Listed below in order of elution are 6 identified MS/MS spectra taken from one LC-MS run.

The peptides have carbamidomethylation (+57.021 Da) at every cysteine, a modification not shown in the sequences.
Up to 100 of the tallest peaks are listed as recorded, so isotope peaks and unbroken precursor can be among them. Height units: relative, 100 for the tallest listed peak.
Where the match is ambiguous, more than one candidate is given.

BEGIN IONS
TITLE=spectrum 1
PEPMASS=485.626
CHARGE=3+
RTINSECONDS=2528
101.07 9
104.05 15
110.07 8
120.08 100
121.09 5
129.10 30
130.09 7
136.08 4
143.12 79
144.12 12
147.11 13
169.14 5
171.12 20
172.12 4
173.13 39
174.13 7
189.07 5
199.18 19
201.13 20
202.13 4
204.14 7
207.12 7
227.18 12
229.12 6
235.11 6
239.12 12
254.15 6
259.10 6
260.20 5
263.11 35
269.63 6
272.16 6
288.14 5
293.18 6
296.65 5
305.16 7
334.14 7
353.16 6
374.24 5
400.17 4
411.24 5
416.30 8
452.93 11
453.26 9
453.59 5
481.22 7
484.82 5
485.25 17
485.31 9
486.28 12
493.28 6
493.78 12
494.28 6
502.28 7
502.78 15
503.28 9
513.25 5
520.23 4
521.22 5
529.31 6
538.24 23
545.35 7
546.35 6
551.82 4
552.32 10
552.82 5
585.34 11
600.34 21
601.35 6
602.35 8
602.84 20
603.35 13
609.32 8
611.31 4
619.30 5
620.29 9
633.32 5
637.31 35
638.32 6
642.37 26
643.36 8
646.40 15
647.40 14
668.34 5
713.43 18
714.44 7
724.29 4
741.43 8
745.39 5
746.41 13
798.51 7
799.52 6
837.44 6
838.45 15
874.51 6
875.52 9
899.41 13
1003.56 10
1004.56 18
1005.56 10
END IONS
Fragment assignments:
m/z 147.11: y1
m/z 204.14: y2
m/z 374.24: y4
m/z 585.34: y6
m/z 293.18: y6^2
m/z 642.37: y7
m/z 741.43: y8
m/z 529.31: b5
m/z 600.34: b6
m/z 713.43: b7
m/z 129.10: y1-H2O
m/z 130.09: y1-NH3
m/z 601.35: b6 13C
m/z 643.36: y7 13C
m/z 714.44: b7 13C
Matches:
#1 KTDAIALVGPNGIGK at M+1 (prob. 0.90)
Calculated monoisotopic mass: 1452.8300 Da
Cleavages seen: 8 of 14

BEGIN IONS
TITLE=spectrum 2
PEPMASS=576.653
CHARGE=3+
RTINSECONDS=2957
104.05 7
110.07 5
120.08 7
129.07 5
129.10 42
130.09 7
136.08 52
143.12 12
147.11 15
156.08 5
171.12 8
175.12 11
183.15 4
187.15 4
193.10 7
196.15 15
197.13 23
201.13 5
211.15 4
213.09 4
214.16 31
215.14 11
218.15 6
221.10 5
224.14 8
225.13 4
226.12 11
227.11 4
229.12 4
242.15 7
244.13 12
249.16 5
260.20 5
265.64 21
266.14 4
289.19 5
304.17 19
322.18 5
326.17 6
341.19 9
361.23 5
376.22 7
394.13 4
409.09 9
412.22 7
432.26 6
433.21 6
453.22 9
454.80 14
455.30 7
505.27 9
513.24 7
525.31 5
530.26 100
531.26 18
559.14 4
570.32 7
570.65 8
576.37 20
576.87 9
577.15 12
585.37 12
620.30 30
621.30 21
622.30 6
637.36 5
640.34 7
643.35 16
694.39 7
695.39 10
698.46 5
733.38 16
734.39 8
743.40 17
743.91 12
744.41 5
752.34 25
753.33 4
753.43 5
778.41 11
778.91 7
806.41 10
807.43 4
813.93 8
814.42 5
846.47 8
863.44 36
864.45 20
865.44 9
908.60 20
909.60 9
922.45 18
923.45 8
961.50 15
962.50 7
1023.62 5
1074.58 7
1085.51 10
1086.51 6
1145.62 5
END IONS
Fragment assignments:
m/z 147.11: y1
m/z 218.15: y2
m/z 289.19: y3
m/z 376.22: y4
m/z 505.27: y5
m/z 620.30: y6
m/z 733.38: y7
m/z 846.47: y8
m/z 961.50: y9
m/z 1074.58: y10
m/z 1145.62: y11
m/z 637.36: y12^2
m/z 743.40: y14^2
m/z 242.15: b2
m/z 129.10: y1-H2O
m/z 130.09: y1-NH3
m/z 201.13: y2-NH3
m/z 244.13: y5-H2O^2
m/z 224.14: b2-H2O
m/z 225.13: b2-NH3
m/z 322.18: b3-NH3
m/z 214.16: a2
m/z 570.32: p-H2O^3
m/z 326.17: internal-LPD
m/z 341.19: internal-PDK
m/z 412.22: internal-PDKA
m/z 525.31: internal-PDKAI
m/z 640.34: internal-PDKAID
m/z 570.65: p-H2O^3 13C
m/z 621.30: y6 13C
m/z 622.30: y6 13C2
m/z 743.91: y14^2 13C
m/z 744.41: y14^2 13C2
m/z 962.50: y9 13C
Matches:
#1 QLPDKAIDLIDESAAK at M+1 (prob. 0.99)
Calculated monoisotopic mass: 1725.9149 Da
Cleavages seen: 13 of 15

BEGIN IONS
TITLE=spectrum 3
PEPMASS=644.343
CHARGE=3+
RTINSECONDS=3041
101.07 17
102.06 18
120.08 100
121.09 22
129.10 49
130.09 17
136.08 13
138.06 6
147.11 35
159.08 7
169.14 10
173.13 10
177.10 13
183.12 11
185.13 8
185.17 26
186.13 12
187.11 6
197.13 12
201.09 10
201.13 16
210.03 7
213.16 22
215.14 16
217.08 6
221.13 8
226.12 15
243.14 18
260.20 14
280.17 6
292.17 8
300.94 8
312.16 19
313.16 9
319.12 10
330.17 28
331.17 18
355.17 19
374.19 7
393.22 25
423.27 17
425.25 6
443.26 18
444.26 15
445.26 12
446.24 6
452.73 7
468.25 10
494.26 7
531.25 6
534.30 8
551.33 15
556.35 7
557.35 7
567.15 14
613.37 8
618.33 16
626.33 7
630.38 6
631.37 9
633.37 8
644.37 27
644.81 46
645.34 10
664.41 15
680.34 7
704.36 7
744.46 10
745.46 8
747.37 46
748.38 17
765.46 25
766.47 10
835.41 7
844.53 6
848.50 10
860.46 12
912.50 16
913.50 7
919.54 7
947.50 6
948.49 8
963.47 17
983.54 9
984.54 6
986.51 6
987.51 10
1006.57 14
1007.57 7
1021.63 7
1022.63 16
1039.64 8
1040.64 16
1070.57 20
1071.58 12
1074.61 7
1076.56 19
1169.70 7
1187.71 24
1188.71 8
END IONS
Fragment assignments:
m/z 147.11: y1
m/z 260.20: y2
m/z 423.27: y3
m/z 551.33: y4
m/z 664.41: y5
m/z 765.46: y6
m/z 912.50: y7
m/z 983.54: y8
m/z 1070.57: y9
m/z 292.17: b2
m/z 393.22: b3
m/z 618.33: b5
m/z 747.37: b6
m/z 860.46: b7
m/z 947.50: b8
m/z 129.10: y1-H2O
m/z 130.09: y1-NH3
m/z 534.30: y4-NH3
m/z 848.50: y7-CH4SO
m/z 919.54: y8-CH4SO
m/z 1006.57: y9-CH4SO
m/z 312.16: internal-EIS-H2O
m/z 330.17: internal-EIS
m/z 355.17: internal-PQE
m/z 468.25: internal-PQEI
m/z 101.07: immonium Q
m/z 102.06: immonium E
m/z 136.08: immonium Y
m/z 313.16: internal-EIS-H2O 13C
m/z 748.38: b6 13C
m/z 766.47: y6 13C
m/z 913.50: y7 13C
m/z 984.54: y8 13C
m/z 1007.57: y9-CH4SO 13C
m/z 1071.58: y9 13C
Matches:
#1 KYTPQEISAM[Oxidation]TLQYLK at M+1 (prob. 0.90)
Calculated monoisotopic mass: 1928.9918 Da
Cleavages seen: 13 of 15
Species: Carnobacterium divergens

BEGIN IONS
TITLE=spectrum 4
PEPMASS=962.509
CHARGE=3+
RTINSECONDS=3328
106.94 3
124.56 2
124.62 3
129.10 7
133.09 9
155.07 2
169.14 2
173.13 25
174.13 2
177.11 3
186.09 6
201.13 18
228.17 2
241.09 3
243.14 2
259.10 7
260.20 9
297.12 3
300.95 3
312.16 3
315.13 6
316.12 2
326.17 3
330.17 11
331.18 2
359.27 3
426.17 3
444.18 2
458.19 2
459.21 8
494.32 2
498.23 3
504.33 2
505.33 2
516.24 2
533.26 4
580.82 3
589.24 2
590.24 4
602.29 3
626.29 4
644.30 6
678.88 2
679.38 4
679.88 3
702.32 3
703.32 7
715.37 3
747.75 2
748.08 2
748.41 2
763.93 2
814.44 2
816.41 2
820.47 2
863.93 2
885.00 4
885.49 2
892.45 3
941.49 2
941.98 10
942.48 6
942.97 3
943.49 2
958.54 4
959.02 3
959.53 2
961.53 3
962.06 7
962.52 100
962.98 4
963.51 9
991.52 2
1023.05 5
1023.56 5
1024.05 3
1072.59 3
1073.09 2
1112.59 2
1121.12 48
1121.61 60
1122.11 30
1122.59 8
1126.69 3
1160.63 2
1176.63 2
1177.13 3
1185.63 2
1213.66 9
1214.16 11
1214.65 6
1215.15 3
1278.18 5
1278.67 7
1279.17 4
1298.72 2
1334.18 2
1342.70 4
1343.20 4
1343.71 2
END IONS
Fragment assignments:
m/z 260.20: y2
m/z 359.27: y3
m/z 1126.69: y11
m/z 763.93: y15^2
m/z 820.47: y16^2
m/z 885.00: y17^2
m/z 958.54: y18^2
m/z 1023.05: y19^2
m/z 1072.59: y20^2
m/z 1121.12: y21^2
m/z 1213.66: y23^2
m/z 1278.18: y24^2
m/z 330.17: b3
m/z 459.21: b4
m/z 516.24: b5
m/z 644.30: b6
m/z 1112.59: y21-NH3^2
m/z 1176.63: y22-NH3^2
m/z 312.16: b3-H2O
m/z 498.23: b5-H2O
m/z 626.29: b6-H2O
m/z 297.12: internal-EGQ-H2O
m/z 315.13: internal-EGQ
m/z 326.17: internal-PVE
m/z 602.29: internal-PVEFE
m/z 715.37: internal-PVEFEI
m/z 331.18: b3 13C
m/z 1023.56: y19^2 13C
m/z 1024.05: y19^2 13C2
m/z 1073.09: y20^2 13C
m/z 1121.61: y21^2 13C
m/z 1122.11: y21^2 13C2
m/z 1177.13: y22-NH3^2 13C
m/z 1214.16: y23^2 13C
m/z 1214.65: y23^2 13C2
m/z 1215.15: y23^2 13C3
m/z 1278.67: y24^2 13C
m/z 1279.17: y24^2 13C2
Matches:
#1 TLDEGQPVEFEIVEGN[Deamidated]RGAQAANVVKL at M+1 (prob. 0.85)
Calculated monoisotopic mass: 2883.4614 Da
Cleavages seen: 13 of 26
Species: Carnobacterium maltaromaticum

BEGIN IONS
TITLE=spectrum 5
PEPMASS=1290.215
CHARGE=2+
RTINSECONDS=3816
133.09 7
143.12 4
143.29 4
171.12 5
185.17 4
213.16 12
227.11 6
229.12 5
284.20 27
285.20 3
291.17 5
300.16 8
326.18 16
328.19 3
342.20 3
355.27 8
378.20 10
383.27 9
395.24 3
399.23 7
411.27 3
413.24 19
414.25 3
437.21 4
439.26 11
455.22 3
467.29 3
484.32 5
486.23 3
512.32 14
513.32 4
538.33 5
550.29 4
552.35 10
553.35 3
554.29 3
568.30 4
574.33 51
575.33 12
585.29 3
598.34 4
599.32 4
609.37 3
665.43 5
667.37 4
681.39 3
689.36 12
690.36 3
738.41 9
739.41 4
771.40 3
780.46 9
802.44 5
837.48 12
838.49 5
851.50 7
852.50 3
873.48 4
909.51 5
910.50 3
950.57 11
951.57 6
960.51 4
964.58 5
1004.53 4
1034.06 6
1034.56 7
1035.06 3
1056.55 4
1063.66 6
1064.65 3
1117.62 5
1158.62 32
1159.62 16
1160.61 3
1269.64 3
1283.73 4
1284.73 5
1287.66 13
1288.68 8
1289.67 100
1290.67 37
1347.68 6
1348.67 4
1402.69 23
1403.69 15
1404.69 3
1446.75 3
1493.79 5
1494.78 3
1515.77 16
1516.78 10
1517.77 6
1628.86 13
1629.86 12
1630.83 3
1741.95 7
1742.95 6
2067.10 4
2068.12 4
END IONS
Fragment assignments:
m/z 291.17: y3
m/z 378.20: y4
m/z 574.33: y6
m/z 689.36: y7
m/z 802.44: y8
m/z 873.48: y9
m/z 960.51: y10
m/z 1158.62: y12
m/z 1287.66: y13
m/z 1402.69: y14
m/z 1515.77: y15
m/z 1628.86: y16
m/z 1741.95: y17
m/z 2067.10: y20
m/z 1034.06: y20^2
m/z 213.16: b2
m/z 284.20: b3
m/z 383.27: b4
m/z 512.32: b5
m/z 609.37: b6
m/z 738.41: b7
m/z 837.48: b8
m/z 950.57: b9
m/z 1063.66: b10
m/z 1269.64: y13-H2O
m/z 185.17: a2
m/z 355.27: a4
m/z 484.32: a5
m/z 143.12: internal-AV-CO
m/z 171.12: internal-AV
m/z 227.11: internal-EP
m/z 229.12: internal-VE
m/z 300.16: internal-AVE
m/z 326.18: internal-VEP
m/z 342.20: internal-EVI
m/z 413.24: internal-LAVE
m/z 439.26: internal-PEVI
m/z 455.22: internal-VEPE
m/z 552.35: internal-PEVIL
m/z 585.29: internal-PTSALD
m/z 665.43: internal-PEVILL
m/z 285.20: b3 13C
m/z 414.25: internal-LAVE 13C
m/z 513.32: b5 13C
m/z 553.35: internal-PEVIL 13C
m/z 575.33: y6 13C
m/z 690.36: y7 13C
m/z 739.41: b7 13C
m/z 838.49: b8 13C
m/z 951.57: b9 13C
m/z 1034.56: y20^2 13C
m/z 1035.06: y20^2 13C2
m/z 1159.62: y12 13C
m/z 1288.68: y13 13C
m/z 1403.69: y14 13C
m/z 1404.69: y14 13C2
m/z 1516.78: y15 13C
m/z 1629.86: y16 13C
m/z 1742.95: y17 13C
Matches:
#1 VLAVEPEVILLDEPTSALDPVSSGK at M+1 (prob. 0.99)
Calculated monoisotopic mass: 2577.3789 Da
Cleavages seen: 19 of 24
Species: Carnobacterium divergens

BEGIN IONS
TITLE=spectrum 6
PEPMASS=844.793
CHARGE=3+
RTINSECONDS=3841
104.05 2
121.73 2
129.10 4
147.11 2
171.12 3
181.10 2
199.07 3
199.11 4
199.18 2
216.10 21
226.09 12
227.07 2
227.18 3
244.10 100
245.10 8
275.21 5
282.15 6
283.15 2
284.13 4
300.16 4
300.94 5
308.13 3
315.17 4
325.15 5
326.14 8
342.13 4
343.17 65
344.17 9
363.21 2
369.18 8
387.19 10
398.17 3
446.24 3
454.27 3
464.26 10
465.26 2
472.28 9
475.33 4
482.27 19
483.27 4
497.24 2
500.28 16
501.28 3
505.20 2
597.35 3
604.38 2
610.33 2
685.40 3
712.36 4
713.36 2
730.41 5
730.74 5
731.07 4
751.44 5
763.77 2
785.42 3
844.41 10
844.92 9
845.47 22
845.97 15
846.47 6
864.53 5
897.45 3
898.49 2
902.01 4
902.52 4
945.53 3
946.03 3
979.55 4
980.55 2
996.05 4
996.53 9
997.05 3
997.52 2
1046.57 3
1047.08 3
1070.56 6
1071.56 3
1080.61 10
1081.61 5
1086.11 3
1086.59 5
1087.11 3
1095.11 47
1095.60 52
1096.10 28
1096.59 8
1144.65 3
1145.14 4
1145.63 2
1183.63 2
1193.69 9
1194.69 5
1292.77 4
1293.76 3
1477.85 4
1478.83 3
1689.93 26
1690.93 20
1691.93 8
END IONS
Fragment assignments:
m/z 147.11: y1
m/z 275.21: y2
m/z 475.33: y4
m/z 604.38: y5
m/z 751.44: y6
m/z 864.53: y7
m/z 979.55: y8
m/z 1080.61: y9
m/z 1193.69: y10
m/z 597.35: y10^2
m/z 1292.77: y11
m/z 1477.85: y13
m/z 1689.93: y15
m/z 902.01: y16^2
m/z 945.53: y17^2
m/z 996.05: y18^2
m/z 1046.57: y19^2
m/z 1095.11: y20^2
m/z 730.41: y20^3
m/z 1144.65: y21^2
m/z 244.10: b2
m/z 343.17: b3
m/z 129.10: y1-H2O
m/z 1086.11: y20-H2O^2
m/z 1086.59: y20-NH3^2
m/z 226.09: b2-H2O
m/z 227.07: b2-NH3
m/z 325.15: b3-H2O
m/z 326.14: b3-NH3
m/z 216.10: a2
m/z 315.17: a3
m/z 171.12: internal-PT-CO
m/z 181.10: internal-PT-H2O
m/z 199.11: internal-PT
m/z 282.15: internal-PTT-H2O
m/z 300.16: internal-PTT
m/z 387.19: internal-PTTS
m/z 398.17: internal-PDGQ
m/z 497.24: internal-PDGQV
m/z 500.28: internal-PTTSL
m/z 610.33: internal-PDGQVI
m/z 245.10: b2 13C
m/z 344.17: b3 13C
m/z 501.28: internal-PTTSL 13C
m/z 730.74: y20^3 13C
m/z 731.07: y20^3 13C2
m/z 946.03: y17^2 13C
m/z 980.55: y8 13C
m/z 1081.61: y9 13C
m/z 1095.60: y20^2 13C
m/z 1096.10: y20^2 13C2
m/z 1194.69: y10 13C
m/z 1690.93: y15 13C
m/z 1691.93: y15 13C2
Matches:
#1 NEVPTTSLPDGQVITDIFESIKK at M+1 (prob. 0.99)
Calculated monoisotopic mass: 2530.3166 Da
Cleavages seen: 18 of 22

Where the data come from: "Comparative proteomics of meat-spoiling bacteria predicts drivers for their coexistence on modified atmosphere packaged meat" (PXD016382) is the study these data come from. The protease used was trypsin. Run on Q Exactive HF-X, fragmented with HCD.